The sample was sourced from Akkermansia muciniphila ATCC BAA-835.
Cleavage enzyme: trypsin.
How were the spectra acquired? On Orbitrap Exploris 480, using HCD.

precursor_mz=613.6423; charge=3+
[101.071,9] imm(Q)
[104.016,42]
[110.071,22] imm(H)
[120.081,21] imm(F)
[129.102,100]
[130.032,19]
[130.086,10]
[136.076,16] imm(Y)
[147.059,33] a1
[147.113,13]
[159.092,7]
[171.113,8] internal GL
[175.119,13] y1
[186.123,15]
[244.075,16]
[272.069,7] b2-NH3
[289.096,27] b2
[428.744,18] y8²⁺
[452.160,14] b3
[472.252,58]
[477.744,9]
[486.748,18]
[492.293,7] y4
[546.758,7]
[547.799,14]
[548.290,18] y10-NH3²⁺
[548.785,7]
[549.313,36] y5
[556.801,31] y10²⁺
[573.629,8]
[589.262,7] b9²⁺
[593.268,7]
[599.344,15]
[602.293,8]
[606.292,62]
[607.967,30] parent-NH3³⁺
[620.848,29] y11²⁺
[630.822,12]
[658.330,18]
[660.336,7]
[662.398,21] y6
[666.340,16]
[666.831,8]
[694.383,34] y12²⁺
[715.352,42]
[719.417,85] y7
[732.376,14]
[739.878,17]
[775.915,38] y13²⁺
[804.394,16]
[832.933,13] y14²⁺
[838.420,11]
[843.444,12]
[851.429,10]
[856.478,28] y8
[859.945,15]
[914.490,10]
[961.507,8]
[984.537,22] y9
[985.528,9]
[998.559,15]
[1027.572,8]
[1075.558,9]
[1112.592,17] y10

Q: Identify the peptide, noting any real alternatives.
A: C[+71.0371]NYFKQQHGLGAVFR [very likely]

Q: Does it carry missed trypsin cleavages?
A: The number of missed sites is 1: after K5.

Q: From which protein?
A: Twitching motility protein (Amuc_0166, B2ULW6), residues 84 to 98.

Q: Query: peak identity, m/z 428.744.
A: Ion: y8²⁺. m/z: 428.744. Corresponds to the last 8 residues (HGLGAVFR), charge 2+.